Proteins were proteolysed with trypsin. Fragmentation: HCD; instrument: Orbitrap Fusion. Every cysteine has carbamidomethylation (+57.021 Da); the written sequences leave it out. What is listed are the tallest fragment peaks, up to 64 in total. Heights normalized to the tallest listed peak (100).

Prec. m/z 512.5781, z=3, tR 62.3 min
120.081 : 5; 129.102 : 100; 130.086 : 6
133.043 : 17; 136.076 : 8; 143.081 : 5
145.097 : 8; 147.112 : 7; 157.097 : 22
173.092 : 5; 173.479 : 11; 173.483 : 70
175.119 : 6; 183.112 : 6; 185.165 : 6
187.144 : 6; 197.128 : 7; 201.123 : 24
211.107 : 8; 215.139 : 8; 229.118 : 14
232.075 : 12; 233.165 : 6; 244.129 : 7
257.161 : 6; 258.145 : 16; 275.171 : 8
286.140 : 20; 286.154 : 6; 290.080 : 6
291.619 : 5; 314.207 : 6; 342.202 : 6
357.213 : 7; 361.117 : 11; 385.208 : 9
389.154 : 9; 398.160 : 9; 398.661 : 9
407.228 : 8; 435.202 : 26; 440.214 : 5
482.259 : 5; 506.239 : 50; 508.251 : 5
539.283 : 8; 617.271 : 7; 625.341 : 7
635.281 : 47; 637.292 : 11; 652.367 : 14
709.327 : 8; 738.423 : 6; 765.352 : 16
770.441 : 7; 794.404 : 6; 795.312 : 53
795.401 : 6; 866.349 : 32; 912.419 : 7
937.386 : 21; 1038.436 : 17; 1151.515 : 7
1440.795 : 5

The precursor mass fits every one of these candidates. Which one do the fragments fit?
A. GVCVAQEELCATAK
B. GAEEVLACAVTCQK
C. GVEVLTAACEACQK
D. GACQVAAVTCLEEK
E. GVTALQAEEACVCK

Choice C (GVEVLTAACEACQK). Compare the matched b and y ions: 2 for A, 3 for B, 14 for C, 1 for D and 3 for E.

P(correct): 99%
Fragment matches:
129.102 a2
130.086 y1-NH3
133.043 imm. C(cam)
143.081 internal AA
145.097 internal TA-CO
147.112 y1
157.097 b2
173.092 internal TA
187.144 internal LT-CO
197.128 internal LT-H2O
201.123 internal VE-CO
211.107 internal VE-H2O
215.139 internal LT
229.118 internal VE
232.075 internal AC
244.129 internal TAA
257.161 y2-H2O
258.145 a3
275.171 y2
286.140 b3
290.080 internal CE
314.207 internal VLT
342.202 internal EVL
357.213 a4
361.117 internal ACE
385.208 b4
389.154 y6-H2O²⁺
398.160 y6²⁺
435.202 y3
506.239 y4
617.271 y5-H2O
635.281 y5
652.367 b7-H2O
795.312 y6
866.349 y7
937.386 y8
1038.436 y9
1151.515 y10
Likely co-fragmented peptide: IFQEEFGR [z=2] - y1 175.119, y4 508.251, y5 637.292, y6 765.352, y7 912.419